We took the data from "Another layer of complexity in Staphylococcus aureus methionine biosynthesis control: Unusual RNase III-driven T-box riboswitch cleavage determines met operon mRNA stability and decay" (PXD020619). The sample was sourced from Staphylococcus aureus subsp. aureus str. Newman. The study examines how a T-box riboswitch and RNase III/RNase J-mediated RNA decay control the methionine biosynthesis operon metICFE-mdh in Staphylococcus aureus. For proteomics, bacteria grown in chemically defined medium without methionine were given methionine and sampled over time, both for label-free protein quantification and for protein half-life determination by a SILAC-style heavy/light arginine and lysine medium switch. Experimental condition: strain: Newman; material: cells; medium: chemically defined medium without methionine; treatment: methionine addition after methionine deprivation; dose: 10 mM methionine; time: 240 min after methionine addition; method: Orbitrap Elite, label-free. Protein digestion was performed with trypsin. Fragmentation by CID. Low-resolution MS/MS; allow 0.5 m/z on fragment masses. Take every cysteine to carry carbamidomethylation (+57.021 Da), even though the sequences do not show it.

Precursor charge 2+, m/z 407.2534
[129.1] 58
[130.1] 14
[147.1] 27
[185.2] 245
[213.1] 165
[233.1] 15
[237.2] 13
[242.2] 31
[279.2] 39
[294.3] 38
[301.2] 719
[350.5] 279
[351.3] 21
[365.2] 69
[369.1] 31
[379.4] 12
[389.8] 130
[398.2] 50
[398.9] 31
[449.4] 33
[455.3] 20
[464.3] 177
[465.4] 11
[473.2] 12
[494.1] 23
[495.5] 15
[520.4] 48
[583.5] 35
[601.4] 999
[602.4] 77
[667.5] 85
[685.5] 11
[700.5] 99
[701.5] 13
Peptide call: IVHVAFK, probability 99%
PTMs: none
Monoisotopic mass: 812.4909 Da
Error: +1.7 ppm
Intensity explained: 89%
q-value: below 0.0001
Protein: 3-isopropylmalate dehydrogenase (leuB, P65100)
Precursor neutral mass: 812.492 Da
Residues whose order the peaks leave open: none
Peak labels: 129.1 (y1-H2O) | 147.1 (y1) | 185.2 (a2) | 213.1 (b2) | 294.3 (y2) | 301.2 (y5 2+) | 350.5 (b3 or y6 2+) | 365.2 (y3) | 398.2 (precursor-H2O 2+) | 449.4 (b4) | 464.3 (y4) | 465.4 (y4 isotope) | 520.4 (b5) | 583.5 (y5-H2O) | 601.4 (y5) | 602.4 (y5 isotope) | 667.5 (b6) | 700.5 (y6) | 701.5 (y6 isotope)